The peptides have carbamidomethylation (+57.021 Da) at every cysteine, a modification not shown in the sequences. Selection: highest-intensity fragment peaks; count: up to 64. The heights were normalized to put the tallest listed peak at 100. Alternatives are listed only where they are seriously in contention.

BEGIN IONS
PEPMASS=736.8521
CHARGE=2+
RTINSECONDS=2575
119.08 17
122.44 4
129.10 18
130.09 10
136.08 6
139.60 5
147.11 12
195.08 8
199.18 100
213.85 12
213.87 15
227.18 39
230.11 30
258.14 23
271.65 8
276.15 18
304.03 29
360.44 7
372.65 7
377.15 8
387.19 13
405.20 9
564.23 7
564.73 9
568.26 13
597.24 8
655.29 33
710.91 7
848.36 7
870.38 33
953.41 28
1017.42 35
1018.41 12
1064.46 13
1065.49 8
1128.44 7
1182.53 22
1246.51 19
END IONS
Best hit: LITQM(+15.99)SQSYEEK - 99%
Mods: oxidation on M5
Elemental formula: C62H101N15O24S
Theoretical neutral mass: 1471.6865 Da
Precursor mass error: +2.2 ppm
Taxon: Helicobacter cinaedi
Order not shown by the fragments: T3-Q4, S6-Q7
Assigned peaks:
129.10 → y1-18
130.09 → y1-17
136.08 → Y immonium
147.11 → y1
199.18 → a2
227.18 → b2
230.11 → internal-TQ
258.14 → y2-18
276.15 → y2
377.15 → internal-TQM(+15.99)
387.19 → y3-18
405.20 → y3
564.23 → y9-18(2+)
564.73 → y9-17(2+)
568.26 → y4
655.29 → y5
870.38 → y7
1017.42 → y8
1128.44 → y9-17
1182.53 → y10-64
1246.51 → y10

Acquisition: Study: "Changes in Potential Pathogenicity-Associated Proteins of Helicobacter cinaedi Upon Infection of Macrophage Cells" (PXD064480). Taxon: Helicobacter cinaedi CCUG 18818 = ATCC BAA-847. The sample: strain: ATCC BAA-847. The digesting enzyme was trypsin. Instrument of acquisition: Q Exactive HF.